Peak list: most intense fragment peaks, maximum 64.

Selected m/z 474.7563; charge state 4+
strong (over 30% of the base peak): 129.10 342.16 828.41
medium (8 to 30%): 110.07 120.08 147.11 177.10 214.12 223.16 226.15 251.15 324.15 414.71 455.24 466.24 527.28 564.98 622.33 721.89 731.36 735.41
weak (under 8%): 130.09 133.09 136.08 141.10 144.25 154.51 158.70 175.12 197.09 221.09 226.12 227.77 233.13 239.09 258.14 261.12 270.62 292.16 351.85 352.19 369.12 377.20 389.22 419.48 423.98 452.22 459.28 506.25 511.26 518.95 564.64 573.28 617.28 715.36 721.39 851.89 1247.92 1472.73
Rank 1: GFHLPYKPKPPQETEK - very high
Calculated monoisotopic mass: 1894.9941 Da
Precursor error: +1.0 ppm
Intensity explained: 75%
Bond coverage: 10 of 15
Source protein: RNA-binding protein NOB1 (NOB1, Q9ULX3)
Position in protein: 127-142
Protein's organism: Homo sapiens
Precursor neutral mass: 1894.996 Da
Order taken from the database: G1-F2, P5-Y6, P8-K9, P11-Q12, T14-E15
Assigned peaks:
- y1, 147.11
- y3, 377.20
- y4, 506.25
- y6, 731.36
- y7, 828.41
- y7++, 414.71
- y9++, 527.28
- y9+++, 351.85
- y12++, 721.39
- y13+++, 518.95
- y14+++, 564.64
- b3, 342.16
- b4, 455.24
- b6, 715.36
- b10+++, 389.22
- y1-H2O, 129.10
- y1-NH3, 130.09
- y2-H2O, 258.14
- y5-NH3, 617.28
- b3-H2O, 324.15
- a2, 177.10
- int. HL-CO, 223.16
- int. PQ, 226.12
- int. KP, 226.15
- int. PY-CO, 233.13
- int. HL, 251.15
- int. PY, 261.12
- int. YK, 292.16
- int. PPQE, 452.22
- int. HLPY, 511.26
- immonium H, 110.07
- immonium F, 120.08
- immonium Y, 136.08
- y9+++ isotope, 352.19

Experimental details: Sample origin: Homo sapiens. The spectra were recorded with HCD fragmentation.